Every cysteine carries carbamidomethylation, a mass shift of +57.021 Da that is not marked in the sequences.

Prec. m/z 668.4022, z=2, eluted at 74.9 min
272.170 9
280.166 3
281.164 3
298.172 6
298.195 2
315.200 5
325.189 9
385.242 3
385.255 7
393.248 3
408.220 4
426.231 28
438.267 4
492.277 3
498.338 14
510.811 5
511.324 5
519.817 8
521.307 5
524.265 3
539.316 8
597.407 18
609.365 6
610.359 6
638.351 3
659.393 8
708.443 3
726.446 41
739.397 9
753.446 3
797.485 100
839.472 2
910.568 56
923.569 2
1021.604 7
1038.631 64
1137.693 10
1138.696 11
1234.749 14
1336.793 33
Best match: TPVQIAEVILPR
Match confidence: 99%
Calculated monoisotopic mass: 1334.7922 Da
Error: -1.7 ppm
Explained intensity: 87%
Bonds covered: 10 of 11
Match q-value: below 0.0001
Annotated peaks: 272.170 -> y2, 385.255 -> y3, 498.338 -> y4, 597.407 -> y5, 726.446 -> y6, 797.485 -> y7, 910.568 -> y8, 1038.631 -> y9, 519.817 -> y9 2+, 1137.693 -> y10, 1234.749 -> y11, 298.172 -> b3, 426.231 -> b4, 539.316 -> b5, 610.359 -> b6, 739.397 -> b7, 708.443 -> y6-H2O, 1021.604 -> y9-NH3, 510.811 -> y9-H2O 2+, 609.365 -> y11-NH3 2+, 280.166 -> b3-H2O, 408.220 -> b4-H2O, 521.307 -> b5-H2O, 511.324 -> a5, 659.393 -> precursor-H2O 2+, 438.267 -> int PVQI, 638.351 -> int PVQIAE, 1138.696 -> y10 13C

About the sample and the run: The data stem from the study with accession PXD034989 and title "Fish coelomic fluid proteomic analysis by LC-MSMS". Peptides were produced with trypsin as the protease. Data were collected on timsTOF Pro.